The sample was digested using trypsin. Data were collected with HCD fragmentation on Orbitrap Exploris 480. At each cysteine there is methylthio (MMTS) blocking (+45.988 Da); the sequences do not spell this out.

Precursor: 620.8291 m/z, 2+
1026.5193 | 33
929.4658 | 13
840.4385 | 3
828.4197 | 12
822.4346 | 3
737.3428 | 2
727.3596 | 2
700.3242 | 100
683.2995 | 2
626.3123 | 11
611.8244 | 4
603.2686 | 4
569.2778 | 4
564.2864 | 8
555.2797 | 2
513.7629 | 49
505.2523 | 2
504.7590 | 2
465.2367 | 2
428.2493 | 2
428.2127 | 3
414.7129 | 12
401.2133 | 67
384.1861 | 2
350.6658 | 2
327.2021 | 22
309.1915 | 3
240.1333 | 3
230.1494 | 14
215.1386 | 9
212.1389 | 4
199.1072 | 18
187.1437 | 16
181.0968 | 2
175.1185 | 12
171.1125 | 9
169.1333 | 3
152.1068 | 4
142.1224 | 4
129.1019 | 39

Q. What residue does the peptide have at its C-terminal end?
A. Arginine, written R.

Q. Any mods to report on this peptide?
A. No, none to report.

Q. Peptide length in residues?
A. The peptide has 11 residues.

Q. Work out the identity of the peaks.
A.
* 171.1125 = int TP-CO
* 175.1185 = y1
* 181.0968 = int TP-H2O
* 187.1437 = a2
* 199.1072 = int TP
* 212.1389 = int TK-H2O
* 215.1386 = b2
* 230.1494 = int TK
* 309.1915 = int PTK-H2O
* 327.2021 = int PTK
* 350.6658 = y6++
* 384.1861 = y3-NH3
* 401.2133 = y3
* 414.7129 = y7++
* 428.2127 = int KPSD
* 428.2493 = int TPTK
* 465.2367 = y8++
* 504.7590 = y9-H2O++
* 505.2523 = y9-NH3++
* 513.7629 = y9++
* 555.2797 = y10-H2O++
* 564.2864 = y10++
* 603.2686 = y5
* 611.8244 = prec-H2O++
* 626.3123 = int PTKPSD
* 683.2995 = y6-NH3
* 700.3242 = y6
* 822.4346 = b8-H2O
* 828.4197 = y7
* 840.4385 = b8
* 929.4658 = y8
* 1026.5193 = y9

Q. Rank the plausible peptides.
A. LTPTKPSDPER (0.99)

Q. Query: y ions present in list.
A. y1, y3, y5, y6, y7, y8, y9 and y10.

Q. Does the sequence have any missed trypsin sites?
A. Missed cleavages: none.

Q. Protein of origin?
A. DUF4005 domain-containing protein (AXG93_1062s1190, A0A176W4N4), residues 309 to 319; number of other genes with the same peptide: 1.